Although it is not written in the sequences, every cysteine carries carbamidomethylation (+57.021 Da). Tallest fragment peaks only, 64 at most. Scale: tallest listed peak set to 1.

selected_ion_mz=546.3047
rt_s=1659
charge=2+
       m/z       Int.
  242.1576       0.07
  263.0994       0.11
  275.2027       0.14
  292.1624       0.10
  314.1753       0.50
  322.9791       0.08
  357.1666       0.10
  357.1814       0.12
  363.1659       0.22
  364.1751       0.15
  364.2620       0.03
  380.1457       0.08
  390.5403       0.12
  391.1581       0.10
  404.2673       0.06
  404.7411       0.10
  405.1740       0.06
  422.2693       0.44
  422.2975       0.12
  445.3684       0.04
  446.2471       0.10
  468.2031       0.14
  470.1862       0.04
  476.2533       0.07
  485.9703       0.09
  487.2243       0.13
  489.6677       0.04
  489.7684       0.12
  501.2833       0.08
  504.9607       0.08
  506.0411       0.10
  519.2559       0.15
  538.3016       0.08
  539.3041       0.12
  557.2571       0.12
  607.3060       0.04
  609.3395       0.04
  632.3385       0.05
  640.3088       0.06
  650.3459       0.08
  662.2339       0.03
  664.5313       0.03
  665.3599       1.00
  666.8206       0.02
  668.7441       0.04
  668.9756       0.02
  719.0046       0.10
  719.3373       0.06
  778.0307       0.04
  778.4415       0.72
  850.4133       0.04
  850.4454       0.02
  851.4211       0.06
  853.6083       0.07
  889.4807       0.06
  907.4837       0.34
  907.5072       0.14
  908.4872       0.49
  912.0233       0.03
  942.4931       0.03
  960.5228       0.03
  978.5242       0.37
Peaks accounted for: {"internal DF": 263.0994, "y(2)": 275.2027, "b(3)": 314.1753, "internal GADF": 391.1581, "y(3)-H2O": 404.2673, "y(3)": 422.2693, "y(9)++": 489.7684, "y(6)": 665.3599, "y(7)": 778.4415, "y(8)-H2O": 889.4807, "y(8)": 907.4837, "y(9)-H2O": 960.5228, "y(9)": 978.5242}
Interpretation: LAELGADFKK
Estimated probability: 99%
Modifications: none
Chemical formula: C50H82N12O15
Monoisotopic mass: 1090.6023 Da
Precursor error: -6.8 ppm
Share of listed intensity explained: 48%
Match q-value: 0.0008
From protein: Bis(monoacylglycero)phosphate synthase CLN5 (CLN5, Q1ZYR0)

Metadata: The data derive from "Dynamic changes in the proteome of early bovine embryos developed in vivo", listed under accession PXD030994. Sample species: Bos taurus. For digestion, trypsin was used. The spectra were recorded on timsTOF Pro.